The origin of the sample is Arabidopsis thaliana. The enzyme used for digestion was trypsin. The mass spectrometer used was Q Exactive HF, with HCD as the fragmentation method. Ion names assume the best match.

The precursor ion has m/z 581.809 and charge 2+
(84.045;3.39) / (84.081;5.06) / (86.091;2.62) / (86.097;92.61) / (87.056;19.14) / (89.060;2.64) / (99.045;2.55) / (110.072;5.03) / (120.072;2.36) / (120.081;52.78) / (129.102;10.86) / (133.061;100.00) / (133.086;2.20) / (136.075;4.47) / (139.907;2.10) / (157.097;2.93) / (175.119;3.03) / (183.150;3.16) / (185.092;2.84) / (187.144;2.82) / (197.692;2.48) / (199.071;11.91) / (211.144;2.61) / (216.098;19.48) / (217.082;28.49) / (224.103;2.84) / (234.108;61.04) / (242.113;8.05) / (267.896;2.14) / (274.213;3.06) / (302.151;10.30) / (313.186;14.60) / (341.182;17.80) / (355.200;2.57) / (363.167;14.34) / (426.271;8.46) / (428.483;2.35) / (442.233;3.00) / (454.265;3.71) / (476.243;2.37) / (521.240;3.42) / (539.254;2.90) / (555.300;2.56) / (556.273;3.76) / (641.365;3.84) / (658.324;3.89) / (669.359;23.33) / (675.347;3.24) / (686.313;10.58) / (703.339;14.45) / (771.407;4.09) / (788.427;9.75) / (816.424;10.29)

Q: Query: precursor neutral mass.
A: Computed: 1161.603 Da. Method: (m/z − 1.00728) × 2.

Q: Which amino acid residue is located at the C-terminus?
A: N = asparagine.

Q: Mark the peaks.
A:
| m/z | ion |
|---|---|
| 133.061 | y1 |
| 234.108 | y2 |
| 211.144 | b2 |
| 355.200 | b4 |
| 454.265 | b5 |
| 669.359 | b7 |
| 816.424 | b8 |
| 216.098 | y2-H2O |
| 217.082 | y2-NH3 |
| 476.243 | y4-H2O |
| 183.150 | a2 |
| 426.271 | a5 |
| 641.365 | a7 |
| 788.427 | a8 |
| 129.102 | internal-GV-CO |
| 157.097 | internal-GV |
| 185.092 | internal-PS |
| 224.103 | internal-PSG-H2O |
| 242.113 | internal-PSG |
| 341.182 | internal-PSGV |
| 363.167 | internal-TNF |
| 556.273 | internal-PSGVTN |
| 86.097 | immonium L/I |
| 87.056 | immonium N |
| 120.081 | immonium F |

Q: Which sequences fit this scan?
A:
* IPSGVTNFITN, probability 99%

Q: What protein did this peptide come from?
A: Vicilin-like seed storage protein At3g22640 (PAP85, Q9LUJ7), residues 156 to 166; number of other genes with the same peptide: 2.

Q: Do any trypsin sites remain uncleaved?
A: Zero.